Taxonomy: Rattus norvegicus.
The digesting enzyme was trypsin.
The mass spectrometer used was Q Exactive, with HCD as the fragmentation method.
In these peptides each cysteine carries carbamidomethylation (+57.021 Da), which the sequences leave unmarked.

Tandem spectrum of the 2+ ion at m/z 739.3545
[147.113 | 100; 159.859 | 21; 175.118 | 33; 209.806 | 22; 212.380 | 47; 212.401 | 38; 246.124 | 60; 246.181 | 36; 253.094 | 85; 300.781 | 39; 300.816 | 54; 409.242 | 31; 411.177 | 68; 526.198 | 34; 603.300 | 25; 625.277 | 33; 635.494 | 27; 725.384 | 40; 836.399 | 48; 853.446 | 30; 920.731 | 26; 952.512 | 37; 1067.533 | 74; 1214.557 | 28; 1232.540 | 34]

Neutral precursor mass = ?
Computed: 1476.694 Da. Method: (m/z − 1.00728) × 2.

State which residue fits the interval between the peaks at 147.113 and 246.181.
Subtraction gives 99.068, which matches the residue mass of valine (V) (99.068).

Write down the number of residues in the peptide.
Residue count: 13.

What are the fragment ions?
| m/z | ion |
|---|---|
| 147.113 | y1 |
| 253.094 | int HD |
| 1067.533 | y10 |
| 411.177 | b3 |
| 246.124 | a2 |
| 836.399 | y8-NH3 |
| 725.384 | y7 |
| 952.512 | y9 |
| 246.181 | y2 |
| 1232.540 | b11 |
| 526.198 | b4 |
| 625.277 | b5 |
| 409.242 | y3 |
| 853.446 | y8 |

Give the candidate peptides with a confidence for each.
SWHDVQGSTAYVK - 0.99